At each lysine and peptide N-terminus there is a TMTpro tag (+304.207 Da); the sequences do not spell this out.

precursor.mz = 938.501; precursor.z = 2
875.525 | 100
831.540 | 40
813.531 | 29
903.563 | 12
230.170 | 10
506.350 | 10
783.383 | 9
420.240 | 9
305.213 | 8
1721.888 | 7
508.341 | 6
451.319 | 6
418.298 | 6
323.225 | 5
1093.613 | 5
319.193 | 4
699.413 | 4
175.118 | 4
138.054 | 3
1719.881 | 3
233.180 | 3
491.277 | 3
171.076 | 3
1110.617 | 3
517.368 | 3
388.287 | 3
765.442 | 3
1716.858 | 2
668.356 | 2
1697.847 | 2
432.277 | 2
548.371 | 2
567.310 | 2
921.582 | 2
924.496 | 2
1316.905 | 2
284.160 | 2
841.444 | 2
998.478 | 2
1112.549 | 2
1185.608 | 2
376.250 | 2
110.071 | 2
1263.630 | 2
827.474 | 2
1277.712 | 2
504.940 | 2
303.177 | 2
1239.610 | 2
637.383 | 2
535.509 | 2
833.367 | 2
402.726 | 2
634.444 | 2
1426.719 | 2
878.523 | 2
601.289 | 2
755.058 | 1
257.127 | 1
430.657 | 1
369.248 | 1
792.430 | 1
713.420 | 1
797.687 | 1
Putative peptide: DFTDSQLQEGK (0.90)
Modifications: only the fixed ones
Molecular formula: C69[13C]14H132N16[15N]4O28
Bonds covered: 9 of 10
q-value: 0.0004
From protein: Transgelin (Tagln, P37804)
Protein positions: 162-172
Organism: Mus musculus
Peak assignments:
ion	m/z
tag ion	305.213
b1	420.240
y1	451.319
y2	508.341
b2	567.310
y3	637.383
b3	668.356
y4	765.442
b4	783.383
y5	878.523
b6	998.478
y7	1093.613
b8	1239.610

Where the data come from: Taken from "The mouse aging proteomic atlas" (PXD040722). Organism: Mus musculus. Sample conditions: strain: C57BL/6J; genotype: wild type; mixed in run: ages 6, 15, 24 and 30 months. Proteins were proteolysed with trypsin. The mass spectrometer was Orbitrap Fusion Lumos.